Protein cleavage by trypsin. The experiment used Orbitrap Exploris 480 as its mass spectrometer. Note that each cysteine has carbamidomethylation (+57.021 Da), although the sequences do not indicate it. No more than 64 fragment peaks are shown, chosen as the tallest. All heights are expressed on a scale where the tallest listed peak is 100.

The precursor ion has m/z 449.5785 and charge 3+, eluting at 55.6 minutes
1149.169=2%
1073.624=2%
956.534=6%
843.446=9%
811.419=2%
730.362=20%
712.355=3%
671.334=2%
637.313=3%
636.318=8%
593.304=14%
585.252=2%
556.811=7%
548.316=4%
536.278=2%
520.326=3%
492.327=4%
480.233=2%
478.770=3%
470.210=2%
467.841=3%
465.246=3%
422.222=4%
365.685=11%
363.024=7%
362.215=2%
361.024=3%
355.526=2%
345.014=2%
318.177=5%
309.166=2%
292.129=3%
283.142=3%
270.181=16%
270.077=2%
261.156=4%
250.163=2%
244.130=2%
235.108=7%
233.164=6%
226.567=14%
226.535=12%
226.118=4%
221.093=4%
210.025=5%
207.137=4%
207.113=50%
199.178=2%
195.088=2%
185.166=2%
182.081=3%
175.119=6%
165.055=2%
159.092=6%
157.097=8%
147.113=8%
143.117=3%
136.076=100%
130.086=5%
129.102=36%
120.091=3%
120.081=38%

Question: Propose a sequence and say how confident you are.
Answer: AYGVLLHGAFGNK (confidence 0.99)

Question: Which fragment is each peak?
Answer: 120.081 = Imm-F | 129.102 = y1-H2O | 130.086 = y1-NH3 | 136.076 = Imm-Y | 147.113 = y1 | 157.097 = int GV | 195.088 = int HG | 207.113 = a2 | 221.093 = int YG | 235.108 = b2 | 244.130 = y2-NH3 | 261.156 = y2 | 270.181 = int GVL | 292.129 = b3 | 318.177 = y3 | 365.685 = y7++ | 465.246 = y4 | 478.770 = y9++ | 536.278 = y5 | 556.811 = y11++ | 593.304 = y6 | 730.362 = y7 | 843.446 = y8 | 956.534 = y9

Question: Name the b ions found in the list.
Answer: b2 and b3.

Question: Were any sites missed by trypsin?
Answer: None.

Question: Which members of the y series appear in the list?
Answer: y1, y2, y3, y4, y5, y6, y7, y8, y9 and y11.

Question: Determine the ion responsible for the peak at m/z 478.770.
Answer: m/z 478.770 represents y9++, namely the last 9 residues (LLHGAFGNK), charge 2+.